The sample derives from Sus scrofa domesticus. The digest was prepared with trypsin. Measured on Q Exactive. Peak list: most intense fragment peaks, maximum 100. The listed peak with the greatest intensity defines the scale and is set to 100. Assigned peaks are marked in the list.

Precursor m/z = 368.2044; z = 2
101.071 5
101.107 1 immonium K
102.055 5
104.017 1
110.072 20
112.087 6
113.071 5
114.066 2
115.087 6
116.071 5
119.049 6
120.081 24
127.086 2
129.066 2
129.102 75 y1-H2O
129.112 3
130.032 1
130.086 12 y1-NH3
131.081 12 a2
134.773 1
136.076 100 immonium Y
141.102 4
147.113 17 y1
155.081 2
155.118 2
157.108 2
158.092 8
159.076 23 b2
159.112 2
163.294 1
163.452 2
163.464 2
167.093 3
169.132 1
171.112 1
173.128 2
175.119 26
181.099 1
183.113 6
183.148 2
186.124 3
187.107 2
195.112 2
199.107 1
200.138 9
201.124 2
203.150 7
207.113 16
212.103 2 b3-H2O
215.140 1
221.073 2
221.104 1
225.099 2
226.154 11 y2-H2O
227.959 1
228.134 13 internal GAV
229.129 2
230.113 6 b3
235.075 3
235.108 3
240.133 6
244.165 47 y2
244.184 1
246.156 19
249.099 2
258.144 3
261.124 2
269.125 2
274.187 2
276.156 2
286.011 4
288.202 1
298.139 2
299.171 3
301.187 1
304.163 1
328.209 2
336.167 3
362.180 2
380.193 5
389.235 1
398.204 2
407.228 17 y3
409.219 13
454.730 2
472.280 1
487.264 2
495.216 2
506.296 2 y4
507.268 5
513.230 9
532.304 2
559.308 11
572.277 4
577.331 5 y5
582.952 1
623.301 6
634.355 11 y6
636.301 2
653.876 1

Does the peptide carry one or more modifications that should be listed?
None to report.

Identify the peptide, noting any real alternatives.
TGAVYPK (99%)

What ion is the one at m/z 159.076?
The ion b2 gives the peak at m/z 159.076; it corresponds to the first 2 residues (TG), charge 1+.

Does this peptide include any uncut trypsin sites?
Count: 0.

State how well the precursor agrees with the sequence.
Expected m/z 368.2054; deviation -2.8 ppm.